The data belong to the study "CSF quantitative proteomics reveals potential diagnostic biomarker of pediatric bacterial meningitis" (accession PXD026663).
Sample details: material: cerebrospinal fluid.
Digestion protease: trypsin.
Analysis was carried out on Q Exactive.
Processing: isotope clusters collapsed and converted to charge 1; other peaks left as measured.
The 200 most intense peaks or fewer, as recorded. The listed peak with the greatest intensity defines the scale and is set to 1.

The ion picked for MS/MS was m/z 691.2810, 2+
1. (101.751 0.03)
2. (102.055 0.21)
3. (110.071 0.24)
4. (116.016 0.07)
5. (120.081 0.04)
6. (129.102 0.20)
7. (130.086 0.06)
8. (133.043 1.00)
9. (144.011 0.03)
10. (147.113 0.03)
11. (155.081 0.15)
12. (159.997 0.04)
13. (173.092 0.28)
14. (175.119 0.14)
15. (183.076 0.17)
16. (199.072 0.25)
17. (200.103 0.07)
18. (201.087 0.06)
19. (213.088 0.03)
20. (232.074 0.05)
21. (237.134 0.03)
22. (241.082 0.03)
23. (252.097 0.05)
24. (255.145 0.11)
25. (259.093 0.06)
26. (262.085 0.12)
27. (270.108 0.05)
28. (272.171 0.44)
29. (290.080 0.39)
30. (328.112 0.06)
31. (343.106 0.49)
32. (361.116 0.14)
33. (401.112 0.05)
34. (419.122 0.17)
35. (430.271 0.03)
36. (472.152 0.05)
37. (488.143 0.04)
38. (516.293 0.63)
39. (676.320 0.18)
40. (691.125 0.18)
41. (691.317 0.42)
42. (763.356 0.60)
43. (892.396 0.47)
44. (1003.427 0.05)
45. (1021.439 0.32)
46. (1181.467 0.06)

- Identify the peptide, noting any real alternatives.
  EAC(+57.02)EESC(+57.02)PFPR
Match probability: 0.99

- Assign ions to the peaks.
  102.055 is a1 | 120.081 is imm. F | 133.043 is imm. C(cam) | 173.092 is a2 | 175.119 is y1 | 183.076 is b2-H2O | 201.087 is b2 | 232.074 is internal-AC(+57.02) | 241.082 is internal-EE-H2O | 255.145 is y2-NH3 | 259.093 is internal-EE | 262.085 is internal-C(+57.02)E-CO | 272.171 is y2 | 290.080 is internal-C(+57.02)E | 343.106 is b3-H2O | 361.116 is b3 | 401.112 is internal-C(+57.02)EE-H2O | 419.122 is internal-C(+57.02)EE | 472.152 is b4-H2O | 516.293 is y4 | 676.320 is y5 | 763.356 is y6 | 892.396 is y7 | 1003.427 is y8-H2O | 1021.439 is y8 | 1181.467 is y9

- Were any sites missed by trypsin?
  Count: 0.

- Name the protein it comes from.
  WAP, Kazal, immunoglobulin, Kunitz and NTR domain-containing protein 2 (WFIKKN2, Q8TEU8), residues 430 to 440.

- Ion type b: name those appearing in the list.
  b2 and b3.

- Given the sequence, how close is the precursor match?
  The theoretical value, m/z 691.2792, yields a relative error of +2.6 ppm.